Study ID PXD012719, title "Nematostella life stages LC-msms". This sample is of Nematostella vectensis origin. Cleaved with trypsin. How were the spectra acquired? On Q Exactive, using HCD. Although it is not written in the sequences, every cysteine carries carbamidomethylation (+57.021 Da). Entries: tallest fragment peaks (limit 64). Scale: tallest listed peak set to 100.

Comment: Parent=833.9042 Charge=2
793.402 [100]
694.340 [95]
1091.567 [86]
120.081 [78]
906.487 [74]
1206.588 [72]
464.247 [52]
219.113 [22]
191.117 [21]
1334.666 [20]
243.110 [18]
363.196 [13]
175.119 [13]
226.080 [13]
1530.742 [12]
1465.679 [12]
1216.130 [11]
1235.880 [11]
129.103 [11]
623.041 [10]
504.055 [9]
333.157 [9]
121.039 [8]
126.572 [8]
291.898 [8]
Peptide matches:
- FANQDGQIVTETTSR 99%
Modifications: none
Precursor error: -1.2 ppm
Explained intensity: 86%
Bonds covered: 10 of 14
Source protein: Protein kinase domain-containing protein (NEMVEDRAFT_v1g82599, A7RIM4)
Location: 513-527
Taxon: Nematostella vectensis
Observed mass: 1665.794 Da
Explained peaks: {"y1": 175.119, "y3": 363.196, "y4": 464.247, "y6": 694.340, "y7": 793.402, "y8": 906.487, "y10": 1091.567, "y11": 1206.588, "y12": 1334.666, "b2": 219.113, "b3": 333.157, "a2": 191.117, "internal NQ": 243.110, "F immonium": 120.081}